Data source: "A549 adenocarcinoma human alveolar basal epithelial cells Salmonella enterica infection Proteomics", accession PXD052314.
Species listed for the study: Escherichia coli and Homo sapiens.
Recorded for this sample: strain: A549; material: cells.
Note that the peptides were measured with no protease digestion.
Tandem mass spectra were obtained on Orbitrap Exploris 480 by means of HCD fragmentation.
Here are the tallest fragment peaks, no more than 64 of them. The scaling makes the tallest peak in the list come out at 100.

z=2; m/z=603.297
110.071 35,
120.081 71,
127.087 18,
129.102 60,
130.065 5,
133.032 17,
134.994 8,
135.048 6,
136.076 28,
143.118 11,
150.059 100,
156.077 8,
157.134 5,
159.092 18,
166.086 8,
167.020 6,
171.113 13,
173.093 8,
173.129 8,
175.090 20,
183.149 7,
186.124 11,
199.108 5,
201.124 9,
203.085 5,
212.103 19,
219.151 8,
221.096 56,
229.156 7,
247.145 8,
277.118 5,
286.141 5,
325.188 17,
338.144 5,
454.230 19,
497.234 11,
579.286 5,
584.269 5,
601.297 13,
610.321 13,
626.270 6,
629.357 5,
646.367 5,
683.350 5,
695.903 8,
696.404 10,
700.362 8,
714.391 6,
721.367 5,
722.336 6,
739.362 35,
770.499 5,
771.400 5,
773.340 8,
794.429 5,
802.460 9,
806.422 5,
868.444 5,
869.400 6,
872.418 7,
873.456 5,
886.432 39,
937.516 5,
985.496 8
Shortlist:
* IGDPNLEFVAM [99%]
Formula: C54H84N12O17S
Monoisotopic mass: 1204.5798 Da
Bond coverage: 8 of 10
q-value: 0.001
From protein: GTP-binding nuclear protein Ran (RAN, P62826)
Protein positions: 169-179
Organism: Homo sapiens
Residues whose order the peaks leave open: I1-G2, P4-N5
Assignments: 120.081 (Imm-F) | 143.118 (a2) | 150.059 (y1) | 171.113 (b2) | 203.085 (y2-H2O) | 212.103 (internal PN) | 219.151 (internal FV-CO) | 221.096 (y2) | 247.145 (internal FV) | 277.118 (internal EF) | 286.141 (b3) | 325.188 (internal PNL) | 454.230 (internal PNLE) | 497.234 (b5) | 601.297 (internal PNLEF) | 610.321 (b6) | 722.336 (b7-NH3) | 739.362 (b7) | 869.400 (b8-NH3) | 886.432 (b8) | 985.496 (b9)